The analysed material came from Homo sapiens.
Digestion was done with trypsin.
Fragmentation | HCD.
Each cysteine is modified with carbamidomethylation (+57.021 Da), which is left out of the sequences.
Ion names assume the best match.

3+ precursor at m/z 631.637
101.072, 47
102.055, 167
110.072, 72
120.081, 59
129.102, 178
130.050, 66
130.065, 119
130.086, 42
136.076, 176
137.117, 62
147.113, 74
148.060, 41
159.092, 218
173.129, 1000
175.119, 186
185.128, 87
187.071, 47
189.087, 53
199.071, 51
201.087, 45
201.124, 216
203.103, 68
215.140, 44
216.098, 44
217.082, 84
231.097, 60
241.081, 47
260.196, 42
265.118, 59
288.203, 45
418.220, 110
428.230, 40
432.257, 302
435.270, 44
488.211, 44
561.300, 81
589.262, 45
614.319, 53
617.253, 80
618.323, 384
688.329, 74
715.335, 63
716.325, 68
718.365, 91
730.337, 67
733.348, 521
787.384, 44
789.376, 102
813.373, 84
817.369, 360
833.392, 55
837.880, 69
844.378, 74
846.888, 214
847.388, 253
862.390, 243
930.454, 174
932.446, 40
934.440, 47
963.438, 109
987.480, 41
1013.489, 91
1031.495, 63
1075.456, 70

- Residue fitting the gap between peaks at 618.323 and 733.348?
  It works out to 115.025, which fits aspartate (D) (residue mass 115.027).

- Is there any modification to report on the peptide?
  Negative.

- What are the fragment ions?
  175.119 (y1), 288.203 (y2), 432.257 (y4), 561.300 (y5), 618.323 (y6), 733.348 (y7), 862.390 (y8), 963.438 (y9), 846.888 (y15++), 201.124 (b2), 688.329 (b6), 817.369 (b7), 930.454 (b8), 1031.495 (b9), 715.335 (y7-H2O), 716.325 (y7-NH3), 844.378 (y8-H2O), 730.337 (y13-NH3++), 837.880 (y15-H2O++), 1013.489 (b9-H2O), 173.129 (a2), 789.376 (a7), 187.071 (int. GE), 189.087 (int. SE-CO), 199.071 (int. SE-H2O), 203.103 (int. TE-CO), 215.140 (int. LT), 217.082 (int. SE), 231.097 (int. TE), 488.211 (int. SERD), 102.055 (immonium E), 847.388 (y15++ isotope)

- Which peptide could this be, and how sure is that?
  SLSERDELTEDGEGSIR
Reliability: high